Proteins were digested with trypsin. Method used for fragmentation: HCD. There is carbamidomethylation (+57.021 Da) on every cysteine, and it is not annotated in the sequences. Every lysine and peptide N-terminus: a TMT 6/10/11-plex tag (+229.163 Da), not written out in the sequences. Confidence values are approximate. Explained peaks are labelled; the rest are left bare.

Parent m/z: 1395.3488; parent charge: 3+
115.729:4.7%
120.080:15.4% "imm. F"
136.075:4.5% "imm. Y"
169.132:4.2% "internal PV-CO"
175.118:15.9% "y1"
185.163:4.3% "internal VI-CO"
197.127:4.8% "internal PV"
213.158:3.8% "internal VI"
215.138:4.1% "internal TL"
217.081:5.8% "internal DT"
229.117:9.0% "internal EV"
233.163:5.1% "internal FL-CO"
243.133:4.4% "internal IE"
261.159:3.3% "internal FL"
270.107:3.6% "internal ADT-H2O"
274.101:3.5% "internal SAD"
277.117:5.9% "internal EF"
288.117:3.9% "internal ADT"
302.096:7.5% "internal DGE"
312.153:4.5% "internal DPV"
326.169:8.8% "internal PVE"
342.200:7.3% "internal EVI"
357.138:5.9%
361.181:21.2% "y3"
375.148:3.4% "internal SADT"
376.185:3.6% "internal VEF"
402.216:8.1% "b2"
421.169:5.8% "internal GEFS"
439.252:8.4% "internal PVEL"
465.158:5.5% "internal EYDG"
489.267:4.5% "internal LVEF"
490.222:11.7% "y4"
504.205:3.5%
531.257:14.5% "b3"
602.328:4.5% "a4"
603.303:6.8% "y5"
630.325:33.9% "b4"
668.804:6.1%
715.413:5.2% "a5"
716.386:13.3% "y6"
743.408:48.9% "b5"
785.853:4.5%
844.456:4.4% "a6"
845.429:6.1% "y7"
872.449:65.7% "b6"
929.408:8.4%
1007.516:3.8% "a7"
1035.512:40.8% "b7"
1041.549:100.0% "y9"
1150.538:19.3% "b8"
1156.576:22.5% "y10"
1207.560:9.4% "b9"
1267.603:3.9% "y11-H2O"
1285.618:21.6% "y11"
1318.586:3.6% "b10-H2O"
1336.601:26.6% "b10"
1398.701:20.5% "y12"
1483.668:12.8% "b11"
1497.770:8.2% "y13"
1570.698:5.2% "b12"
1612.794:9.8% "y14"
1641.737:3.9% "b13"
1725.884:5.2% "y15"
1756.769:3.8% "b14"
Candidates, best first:
* GDEVIEYDGEFSADTLVEFLLDVLEDPVELIEGER (moderate)
* GDEVIEYDGEFSADTIVEFLLDVLEDPVELIEGER (very low)
I/L variants: identical fragment masses.